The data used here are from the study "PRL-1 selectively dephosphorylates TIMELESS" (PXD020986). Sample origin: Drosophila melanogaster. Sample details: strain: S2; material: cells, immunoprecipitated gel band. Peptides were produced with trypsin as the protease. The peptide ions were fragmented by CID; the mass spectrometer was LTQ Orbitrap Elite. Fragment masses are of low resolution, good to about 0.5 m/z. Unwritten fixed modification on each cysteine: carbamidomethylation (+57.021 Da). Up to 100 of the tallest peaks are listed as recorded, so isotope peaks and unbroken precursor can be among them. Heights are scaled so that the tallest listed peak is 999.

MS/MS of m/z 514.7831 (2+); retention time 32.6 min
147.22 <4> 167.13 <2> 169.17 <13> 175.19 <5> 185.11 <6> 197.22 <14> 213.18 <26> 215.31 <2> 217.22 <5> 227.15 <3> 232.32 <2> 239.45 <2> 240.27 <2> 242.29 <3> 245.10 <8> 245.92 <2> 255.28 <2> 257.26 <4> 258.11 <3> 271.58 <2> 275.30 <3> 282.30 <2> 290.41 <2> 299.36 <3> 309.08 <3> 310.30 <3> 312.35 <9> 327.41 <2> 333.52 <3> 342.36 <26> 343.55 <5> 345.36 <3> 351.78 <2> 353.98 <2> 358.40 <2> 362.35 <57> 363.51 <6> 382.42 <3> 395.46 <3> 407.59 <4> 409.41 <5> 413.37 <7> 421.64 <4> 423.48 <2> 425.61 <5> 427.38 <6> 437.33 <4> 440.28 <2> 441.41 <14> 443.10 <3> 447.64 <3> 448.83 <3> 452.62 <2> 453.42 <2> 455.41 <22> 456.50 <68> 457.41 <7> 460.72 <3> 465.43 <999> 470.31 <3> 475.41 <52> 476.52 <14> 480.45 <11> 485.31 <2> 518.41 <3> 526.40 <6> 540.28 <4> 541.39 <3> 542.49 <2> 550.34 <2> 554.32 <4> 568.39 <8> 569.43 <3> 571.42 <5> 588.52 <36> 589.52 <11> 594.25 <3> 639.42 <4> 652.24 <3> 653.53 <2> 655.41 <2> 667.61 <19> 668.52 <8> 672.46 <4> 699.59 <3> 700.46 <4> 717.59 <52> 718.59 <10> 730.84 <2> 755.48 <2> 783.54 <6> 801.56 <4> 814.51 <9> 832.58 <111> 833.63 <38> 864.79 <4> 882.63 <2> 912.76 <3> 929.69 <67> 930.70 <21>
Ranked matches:
1. VPDEILSQK (prob. 0.99)
Chemical formula: C45H77N11O16; Matched intensity: 78%; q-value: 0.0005; Protein: Period circadian protein (per, P07663); Protein positions: 379-387; Neutral mass: 1027.552 Da
Matched peaks:
y3	362.35
y3 13C	363.51
y8-H2O++	456.50
y8++	465.43
y4	475.41
y4 13C	476.52
y5	588.52
y5 13C	589.52
y6	717.59
y6 13C	718.59
y7	832.58
y7 13C	833.63
y8	929.69
y8 13C	930.70